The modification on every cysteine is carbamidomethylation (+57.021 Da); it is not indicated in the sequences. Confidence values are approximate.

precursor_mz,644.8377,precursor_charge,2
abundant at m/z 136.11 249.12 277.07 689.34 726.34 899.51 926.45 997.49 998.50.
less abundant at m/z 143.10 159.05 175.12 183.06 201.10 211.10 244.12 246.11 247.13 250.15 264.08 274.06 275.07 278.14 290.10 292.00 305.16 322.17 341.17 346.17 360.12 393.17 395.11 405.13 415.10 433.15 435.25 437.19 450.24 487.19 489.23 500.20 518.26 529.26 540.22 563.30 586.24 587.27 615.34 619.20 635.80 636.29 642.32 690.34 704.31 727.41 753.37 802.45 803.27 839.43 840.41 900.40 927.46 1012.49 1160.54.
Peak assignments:
136.11 immonium Y
175.12 y1
264.08 a2
274.06 b2-H2O
292.00 b2
305.16 y2-NH3
322.17 y2
346.17 b3-NH3
433.15 b4-NH3
435.25 y3
450.24 b4
563.30 y4 or b5
635.80 p-H2O²⁺
726.34 y5
727.41 y5 13C
839.43 y6
840.41 y6 13C
926.45 y7
997.49 y8
998.50 y8 13C
1160.54 y9
What it could be:
1. QYASIYQIFR - 99%
PTMs: none
Chemical formula: C61H89N15O16
Theoretical neutral mass: 1287.6612 Da
Precursor error: -0.3 ppm
Explained intensity: 40%
Bonds covered: 8 of 9
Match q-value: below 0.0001
From protein: Peptidase M48, Ste24p (Tery_0762, Q117Y5)
Protein positions: 61-70
Measured neutral mass: 1287.661 Da
Order not fixed by the main ion series: Y6-Q7

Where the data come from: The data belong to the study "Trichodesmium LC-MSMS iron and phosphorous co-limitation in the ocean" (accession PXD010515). Organism of origin: Trichodesmium erythraeum IMS101. Conditions of this sample: strain: IMS101. Proteins were digested with trypsin. The measurements were made on Orbitrap Fusion. Fragment tolerance: 0.5 m/z.